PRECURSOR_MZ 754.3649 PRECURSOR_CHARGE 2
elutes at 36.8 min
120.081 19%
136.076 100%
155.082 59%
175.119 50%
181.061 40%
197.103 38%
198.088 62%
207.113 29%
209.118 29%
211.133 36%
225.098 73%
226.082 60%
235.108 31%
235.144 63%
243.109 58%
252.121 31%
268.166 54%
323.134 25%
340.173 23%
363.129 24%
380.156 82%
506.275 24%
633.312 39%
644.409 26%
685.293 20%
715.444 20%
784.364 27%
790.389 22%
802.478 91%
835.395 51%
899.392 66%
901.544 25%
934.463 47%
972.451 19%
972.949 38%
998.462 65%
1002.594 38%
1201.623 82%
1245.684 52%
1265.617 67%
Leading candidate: QNPGLVDVDM[Oxidation]TFR
Probability: 0.99
Next best: none close
Modifications: oxidation on M10
Formula: C64H102N18O22S
Bond coverage: 6 of 12
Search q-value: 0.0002
Source protein: RND transporter, hydrophobe/amphiphile efflux-1 (HAE1) family (MXAN_2967, Q1D847)
Species: Myxococcus xanthus
Observed mass: 1506.715 Da
Peak identities:
Imm-F	120.081
y1	175.119
b2-H2O	225.098
b2-NH3	226.082
b2	243.109
int. PGL	268.166
b3-NH3	323.134
b4-NH3	380.156
y4-CH4SO	506.275
y11^2+	633.312
y5	685.293
y6	784.364
y7-CH4SO	835.395
y7	899.392
y8-CH4SO	934.463
y8	998.462
y11-CH4SO	1201.623
y11	1265.617

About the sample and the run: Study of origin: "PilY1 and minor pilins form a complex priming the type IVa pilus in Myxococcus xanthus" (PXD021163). Origin (species): Myxococcus xanthus DK 1622. The sample: strain: DK1622 derivative. Proteolysis: trypsin. MS/MS acquired on Q Exactive.